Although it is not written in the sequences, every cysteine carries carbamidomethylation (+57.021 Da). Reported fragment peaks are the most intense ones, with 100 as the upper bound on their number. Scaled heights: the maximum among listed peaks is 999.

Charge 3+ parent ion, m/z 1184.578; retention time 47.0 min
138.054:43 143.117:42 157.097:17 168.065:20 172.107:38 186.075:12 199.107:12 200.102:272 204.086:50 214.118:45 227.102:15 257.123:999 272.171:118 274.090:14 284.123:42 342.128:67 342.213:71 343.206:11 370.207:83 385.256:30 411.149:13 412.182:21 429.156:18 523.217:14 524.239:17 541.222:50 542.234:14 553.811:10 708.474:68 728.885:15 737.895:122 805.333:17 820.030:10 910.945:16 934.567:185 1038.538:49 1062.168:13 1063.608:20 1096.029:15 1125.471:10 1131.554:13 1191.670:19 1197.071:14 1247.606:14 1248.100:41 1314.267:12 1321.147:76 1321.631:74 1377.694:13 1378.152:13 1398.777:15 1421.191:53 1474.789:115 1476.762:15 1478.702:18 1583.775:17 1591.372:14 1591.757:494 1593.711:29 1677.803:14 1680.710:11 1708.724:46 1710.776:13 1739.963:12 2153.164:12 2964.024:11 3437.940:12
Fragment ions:
VG internal: 157.097
a2+: 172.107
PE-CO internal: 199.107
b2+: 200.102
PE internal: 227.102
b3+: 257.123
y2+: 272.171
PGE internal: 284.123
PED internal: 342.128
a4+: 342.213
b4+: 370.207
y3+: 385.256
PGEQ internal: 412.182
PEDS internal: 429.156
PGEQE internal: 541.222
y6+: 708.474
y13-H2O++: 728.885
y13++: 737.895
y8+: 934.567
y18++: 1038.538
y9+: 1063.608
y19++: 1096.029
y20++: 1131.554
y10+: 1191.670
y21++: 1197.071
y22++: 1247.606
y23++: 1321.147
y24++: 1377.694
y25++: 1421.191
y13+: 1474.789
y26++: 1478.702
y28++: 1591.757
Candidate: (carb)-GVGIPEDSIFTMADRGECVPGEQEPEPILIPR - 99%
Formula: C153H243N41O52S2; Monoisotopic mass: 3550.7072 Da; Share of listed intensity explained: 81%; Bond coverage: 19 of 31; Precursor neutral mass: 3550.712 Da

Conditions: The biological source of the sample is Homo sapiens. Recorded for this sample: material: urine; clinical group: healthy; extract: protein fraction (ultrafiltration retentate, digested); fraction: fraction 3-5; method: LC-MS/MS, Q Exactive. Peptide fragmentation: HCD.